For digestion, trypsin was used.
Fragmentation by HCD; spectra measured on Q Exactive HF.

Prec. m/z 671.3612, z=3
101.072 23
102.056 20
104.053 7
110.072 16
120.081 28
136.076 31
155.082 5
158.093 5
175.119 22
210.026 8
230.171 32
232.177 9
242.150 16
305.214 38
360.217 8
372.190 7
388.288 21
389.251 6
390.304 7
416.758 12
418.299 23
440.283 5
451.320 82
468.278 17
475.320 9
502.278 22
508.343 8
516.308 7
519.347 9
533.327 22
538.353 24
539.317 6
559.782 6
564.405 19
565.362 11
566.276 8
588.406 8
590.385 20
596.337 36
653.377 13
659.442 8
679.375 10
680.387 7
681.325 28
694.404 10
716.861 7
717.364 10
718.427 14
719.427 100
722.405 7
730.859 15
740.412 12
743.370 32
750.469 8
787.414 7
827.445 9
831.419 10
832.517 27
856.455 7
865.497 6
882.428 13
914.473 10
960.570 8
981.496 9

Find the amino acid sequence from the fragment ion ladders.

Given a precursor m/z of 671.3612 and a charge of 3+, the neutral mass equals 2011.062 Da.

y series, C-terminal residue first, counted from water plus a proton (19.018):
y1 451.320: +432.302 = K(+304.21)
y2 564.405: +113.085 = L/I
y(n) 750.469: +186.064 = a mass that would fit W, or A + D, or E + G
y(n) 865.497: +115.028 = D
Going from the last y ion to the whole peptide (MH+): 1146.57 = a stretch that the mass alone does not identify

b ions, from the N-terminus, starting at a proton (1.007):
b1 468.278: +467.271 = Y with the terminal +304.21
b2 539.317: +71.039 = A
b3 596.337: +57.020 = G
b4 743.370: +147.033 = M(+15.99)
b5 856.455: +113.085 = L/I

Given the precursor mass, the b ion at 856.455 and the y ion at 865.497 break bonds that are 291.12 apart: a mass that would fit Q + Y

These steps get as far as [+304.2071]-YAGM[+15.9949]L{291.12}D{186.064}LK[+304.2071], leaving the gaps open. I and L are not distinguished.

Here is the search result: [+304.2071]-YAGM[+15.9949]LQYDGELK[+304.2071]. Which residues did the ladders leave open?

291.12: QY, 291.122 by calculation
186.064: GE, 186.064 by calculation
Its calculated mass is 2011.058 Da, and the precursor gives 2011.062.

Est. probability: 99%
Ions assigned:
- Q immonium, 101.072
- E immonium, 102.056
- M immonium, 104.053
- Y immonium, 136.076
- intact tag, 305.214
- a1, 440.283
- y1, 451.320
- b1, 468.278
- b2, 539.317
- y2, 564.405
- b3, 596.337
- b4-CH4SO, 679.375
- b4, 743.370
- y4, 750.469
- b5, 856.455
- y5, 865.497